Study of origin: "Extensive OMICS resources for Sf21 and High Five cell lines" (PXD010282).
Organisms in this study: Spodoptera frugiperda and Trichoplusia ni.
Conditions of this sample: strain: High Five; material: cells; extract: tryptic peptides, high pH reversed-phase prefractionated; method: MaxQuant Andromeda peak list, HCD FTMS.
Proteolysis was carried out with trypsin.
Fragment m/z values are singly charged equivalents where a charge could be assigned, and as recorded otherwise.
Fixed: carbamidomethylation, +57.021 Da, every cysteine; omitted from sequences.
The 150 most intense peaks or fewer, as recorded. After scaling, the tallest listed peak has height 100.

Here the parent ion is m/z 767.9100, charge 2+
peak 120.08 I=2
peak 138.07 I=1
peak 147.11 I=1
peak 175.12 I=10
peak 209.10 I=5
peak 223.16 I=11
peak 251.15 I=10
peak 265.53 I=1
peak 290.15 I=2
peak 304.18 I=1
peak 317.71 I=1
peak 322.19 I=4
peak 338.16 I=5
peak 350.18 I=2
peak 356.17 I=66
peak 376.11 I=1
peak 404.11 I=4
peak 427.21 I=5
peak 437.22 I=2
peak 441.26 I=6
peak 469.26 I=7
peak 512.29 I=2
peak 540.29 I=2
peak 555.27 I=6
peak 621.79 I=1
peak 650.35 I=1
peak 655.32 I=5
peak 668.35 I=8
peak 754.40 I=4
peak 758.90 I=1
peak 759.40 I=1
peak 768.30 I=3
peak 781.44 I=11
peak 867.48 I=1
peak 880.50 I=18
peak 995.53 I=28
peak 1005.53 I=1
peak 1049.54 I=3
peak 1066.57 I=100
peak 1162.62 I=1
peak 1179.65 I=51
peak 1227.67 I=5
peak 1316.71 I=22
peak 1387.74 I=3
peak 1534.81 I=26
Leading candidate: FAHIADVLLQHDR - confident
Modifications: none
Matched intensity: 95%
Bond coverage: 12 of 12
Source protein: Alpha-1,4 glucan phosphorylase (LOC113497652, A0A7E5VXW0)
Precursor neutral mass: 1533.805 Da
Order not shown by the fragments: none
What each peak is: 1066.57: y9 | 356.17: b3 | 1179.65: y10 | 995.53: y8 | 1534.81: precursor | 1316.71: y11 | 880.50: y7 | 223.16: int(HI-CO) | 781.44: y6 | 251.15: int(HI) | 175.12: y1 | 668.35: y5 | 469.26: b4 | 441.26: a4 | 555.27: y4 | 655.32: b6 | 209.10: int(AH) | 1227.67: b11-H2O | 427.21: y3 | 338.16: b3-H2O | 754.40: b7 | 322.19: int(AHI) | 1049.54: y9-NH3 | 1387.74: y12 | 437.22: int(HIAD) | 540.29: b5 | 290.15: y2 | 120.08: F immonium | 867.48: b8 | 759.40: precursor-NH3++ | 1162.62: y10-NH3 | 758.90: precursor-H2O++